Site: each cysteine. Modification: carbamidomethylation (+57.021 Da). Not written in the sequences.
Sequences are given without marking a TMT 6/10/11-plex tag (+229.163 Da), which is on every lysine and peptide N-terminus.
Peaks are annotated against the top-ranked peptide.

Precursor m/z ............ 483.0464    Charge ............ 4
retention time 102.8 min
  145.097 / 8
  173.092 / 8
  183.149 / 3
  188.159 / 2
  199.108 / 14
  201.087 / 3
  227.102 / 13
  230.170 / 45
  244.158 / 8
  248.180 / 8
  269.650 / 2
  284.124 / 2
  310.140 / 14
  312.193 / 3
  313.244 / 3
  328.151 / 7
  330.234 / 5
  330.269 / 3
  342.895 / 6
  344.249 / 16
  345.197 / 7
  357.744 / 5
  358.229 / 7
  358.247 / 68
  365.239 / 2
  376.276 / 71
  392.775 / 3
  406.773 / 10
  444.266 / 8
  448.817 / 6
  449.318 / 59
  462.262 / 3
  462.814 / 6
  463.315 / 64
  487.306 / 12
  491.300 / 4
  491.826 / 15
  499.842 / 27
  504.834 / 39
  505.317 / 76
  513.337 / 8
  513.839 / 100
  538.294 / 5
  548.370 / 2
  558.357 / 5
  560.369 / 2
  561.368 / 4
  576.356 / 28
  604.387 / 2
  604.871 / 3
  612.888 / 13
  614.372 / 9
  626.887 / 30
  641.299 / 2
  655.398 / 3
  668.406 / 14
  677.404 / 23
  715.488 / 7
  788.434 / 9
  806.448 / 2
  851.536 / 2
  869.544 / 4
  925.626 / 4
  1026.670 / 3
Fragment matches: 145.097 is int TA-CO, 173.092 is int TA, 199.108 is int TP, 201.087 is int AE, 227.102 is int PE, 230.170 is tag ion, 244.158 is y_2-H2O 2+, 310.140 is int TPE-H2O, 312.193 is int PIT, 328.151 is int TPE, 330.234 is a_1, 358.229 is b_1, 358.247 is b_2 2+, 376.276 is y_1, 406.773 is b_3 2+, 463.315 is b_4 2+, 487.306 is y_2-H2O, 504.834 is b_5-H2O 2+, 505.317 is y_2, 513.839 is b_5 2+, 576.356 is y_3, 626.887 is b_7 2+, 668.406 is b_8-H2O 2+, 677.404 is y_4, 715.488 is b_2, 788.434 is y_5-H2O, 806.448 is y_5, 925.626 is b_4, 1026.670 is b_5
Best match: QKPITPETAEK
ID confidence: 0.99
Also possible: none in contention
Molecular formula: C78[13C]12H152N17[15N]3O25
Calculated mass: 1928.1551 Da
Precursor mass error: +0.7 ppm
Explained intensity: 73%
Cleavages seen: 10 of 10
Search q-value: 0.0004
Taxon: Homo sapiens
Measured neutral mass: 1928.156 Da
Order taken from the database: none

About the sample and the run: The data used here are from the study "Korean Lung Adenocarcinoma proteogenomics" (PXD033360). Sample organism: Homo sapiens. Conditions of this sample: material: lung tissue; clinical group: never-smoker lung adenocarcinoma without EGFR or ALK alteration; extract: tryptic peptides, high-pH reversed-phase fraction, global proteome; fraction: 22. Proteins were digested with trypsin. Mass spectrometer: Q Exactive. Fragmentation method: HCD.